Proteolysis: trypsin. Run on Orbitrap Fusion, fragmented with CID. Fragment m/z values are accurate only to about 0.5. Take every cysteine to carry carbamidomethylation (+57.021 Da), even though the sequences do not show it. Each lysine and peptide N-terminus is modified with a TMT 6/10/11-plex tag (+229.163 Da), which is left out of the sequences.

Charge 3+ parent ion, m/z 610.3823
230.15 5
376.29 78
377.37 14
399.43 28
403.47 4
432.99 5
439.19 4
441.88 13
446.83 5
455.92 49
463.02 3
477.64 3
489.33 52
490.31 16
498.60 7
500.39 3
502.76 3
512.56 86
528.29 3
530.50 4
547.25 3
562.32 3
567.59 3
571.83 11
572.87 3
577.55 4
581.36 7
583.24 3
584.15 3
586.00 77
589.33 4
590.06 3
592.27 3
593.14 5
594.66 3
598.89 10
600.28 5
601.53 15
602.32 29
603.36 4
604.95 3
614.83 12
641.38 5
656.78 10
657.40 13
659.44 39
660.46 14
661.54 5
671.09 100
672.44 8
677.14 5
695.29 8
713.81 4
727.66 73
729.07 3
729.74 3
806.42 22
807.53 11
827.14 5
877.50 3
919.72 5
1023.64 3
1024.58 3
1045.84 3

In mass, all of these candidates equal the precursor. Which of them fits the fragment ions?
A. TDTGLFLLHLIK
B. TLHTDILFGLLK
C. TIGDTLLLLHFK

B. Matched b and y ions per candidate: 7 for A, 16 for B and 4 for C.

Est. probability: 99%
Assignments: 671.09: b10++; 512.56: b7++; 376.29: y1+; 586.00: b8++; 727.66: b11++; 489.33: y2+; 455.92: b6++; 659.44: y4+; 602.32: y3+; 399.43: b5++; 806.42: y5+; 490.31: y2+ M+1; 660.46: y4+ M+1; 377.37: y1+ M+1; 614.83: b9++; 807.53: y5+ M+1; 581.36: b3+; 919.72: y6+; 603.36: y3+ M+1; 1023.64: b7+